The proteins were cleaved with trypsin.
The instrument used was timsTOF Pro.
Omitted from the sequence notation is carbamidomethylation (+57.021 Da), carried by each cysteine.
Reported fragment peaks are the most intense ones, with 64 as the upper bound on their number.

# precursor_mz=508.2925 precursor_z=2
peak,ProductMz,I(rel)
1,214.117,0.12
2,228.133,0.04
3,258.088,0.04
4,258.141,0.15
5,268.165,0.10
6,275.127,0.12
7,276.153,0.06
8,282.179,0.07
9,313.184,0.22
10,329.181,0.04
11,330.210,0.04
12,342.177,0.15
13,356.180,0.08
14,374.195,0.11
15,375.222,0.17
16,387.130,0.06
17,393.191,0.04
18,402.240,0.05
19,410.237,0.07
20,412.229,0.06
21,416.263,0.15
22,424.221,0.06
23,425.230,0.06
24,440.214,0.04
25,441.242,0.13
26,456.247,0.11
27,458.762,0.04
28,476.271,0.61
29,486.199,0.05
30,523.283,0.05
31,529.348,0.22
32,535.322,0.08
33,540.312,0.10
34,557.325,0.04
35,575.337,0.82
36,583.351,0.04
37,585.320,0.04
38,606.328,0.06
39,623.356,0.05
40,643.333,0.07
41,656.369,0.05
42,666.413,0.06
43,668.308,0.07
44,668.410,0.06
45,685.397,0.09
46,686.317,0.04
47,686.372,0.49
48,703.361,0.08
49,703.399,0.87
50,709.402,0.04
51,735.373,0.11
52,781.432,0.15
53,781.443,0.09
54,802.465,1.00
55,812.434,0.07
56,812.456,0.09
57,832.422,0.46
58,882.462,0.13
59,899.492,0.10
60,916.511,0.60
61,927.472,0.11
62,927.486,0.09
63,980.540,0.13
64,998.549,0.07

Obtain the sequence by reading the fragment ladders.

Precursor at m/z 508.2925 and 2+, hence neutral mass 1014.570 Da.

Series: y; read from: C-terminus; start: water plus a proton (19.018):
y2 276.153: +257.135 = tentatively A + W, or E + K, or R + T, order unknown
y3 375.222: +99.069 = V
y4 476.271: +101.049 = T
y5 575.337: +99.066 = V
y6 703.399: +128.062 = Q
y7 802.465: +99.066 = V
y8 916.511: +114.046 = N
MH+ minus the last y ion: 99.07 = V

b ladder (N-terminus first), start = proton (1.007):
b2 214.117: +213.110 = tentatively G + R, or N + V, order unknown
b3 313.184: +99.067 = V
b4 441.242: +128.058 = Q
b5 540.312: +99.070 = V

That gives VNVQVTV(257.135 Da); these steps do not settle the rest.

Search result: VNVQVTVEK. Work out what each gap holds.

257.135 Da is EK, whose residues add up to 257.138.
Peptide mass: 1014.571 Da (calculated).

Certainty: 99%
Peak annotations: y2 = 276.153, y3 = 375.222, y4 = 476.271, y5 = 575.337, y6 = 703.399, y7 = 802.465, y8 = 916.511, y8(2+) = 458.762, b2 = 214.117, b3 = 313.184, b4 = 441.242, b5 = 540.312, y2-H2O = 258.141, y5-H2O = 557.325, y6-H2O = 685.397, y6-NH3 = 686.372, y8-NH3 = 899.492, b4-NH3 = 424.221, b5-NH3 = 523.283, b6-H2O = 623.356, internal-VQ = 228.133, internal-QVT = 329.181, internal-NVQ = 342.177